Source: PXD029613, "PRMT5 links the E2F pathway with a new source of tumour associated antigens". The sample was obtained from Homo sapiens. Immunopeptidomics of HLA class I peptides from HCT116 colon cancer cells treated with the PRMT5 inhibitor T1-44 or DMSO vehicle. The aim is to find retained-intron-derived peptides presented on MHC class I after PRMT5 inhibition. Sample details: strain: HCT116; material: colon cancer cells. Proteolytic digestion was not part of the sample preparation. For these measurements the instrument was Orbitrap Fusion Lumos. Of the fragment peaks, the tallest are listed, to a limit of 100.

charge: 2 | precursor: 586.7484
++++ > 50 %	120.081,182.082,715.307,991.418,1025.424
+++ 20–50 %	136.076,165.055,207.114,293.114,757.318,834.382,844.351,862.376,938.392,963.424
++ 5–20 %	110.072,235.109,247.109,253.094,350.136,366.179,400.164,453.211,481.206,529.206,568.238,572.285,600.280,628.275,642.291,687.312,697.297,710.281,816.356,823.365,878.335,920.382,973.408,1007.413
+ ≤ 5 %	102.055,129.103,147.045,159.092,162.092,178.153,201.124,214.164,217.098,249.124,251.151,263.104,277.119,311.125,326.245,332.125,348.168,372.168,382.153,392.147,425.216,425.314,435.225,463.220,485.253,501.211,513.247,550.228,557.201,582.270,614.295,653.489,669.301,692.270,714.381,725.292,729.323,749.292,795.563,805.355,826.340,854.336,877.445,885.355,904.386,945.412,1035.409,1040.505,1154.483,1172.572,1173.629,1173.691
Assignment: FSDIHDFEY
Estimated probability: 99%
PTMs: none
Molecular formula: C55H69N11O18
Calculated mass: 1171.4822 Da
Precursor mass error: +0.0 ppm
Backbone bonds with an ion: 8 of 8
Organism: Homo sapiens
Precursor neutral mass: 1171.482 Da
Order not fixed by the main ion series: none
Peak annotations:
182.082	y1
311.125	y2
710.281	y5
823.365	y6
938.392	y7
1025.424	y8
235.109	b2
350.136	b3
463.220	b4
600.280	b5
715.307	b6
862.376	b7
991.418	b8
293.114	y2-H2O
692.270	y5-H2O
805.355	y6-H2O
920.382	y7-H2O
1007.413	y8-H2O
217.098	b2-H2O
332.125	b3-H2O
582.270	b5-H2O
697.297	b6-H2O
973.408	b8-H2O
207.114	a2
435.225	a4
572.285	a5
687.312	a6
834.382	a7
963.424	a8
249.124	int(FE-CO)
251.151	int(IH)
253.094	int(HD)
263.104	int(DF)
277.119	int(FE)
366.179	int(DIH)
392.147	int(DFE)
400.164	int(HDF)
453.211	int(SDIH)
481.206	int(DIHD)
513.247	int(IHDF)
529.206	int(HDFE)
102.055	imm(E)
110.072	imm(H)
120.081	imm(F)
136.076	imm(Y)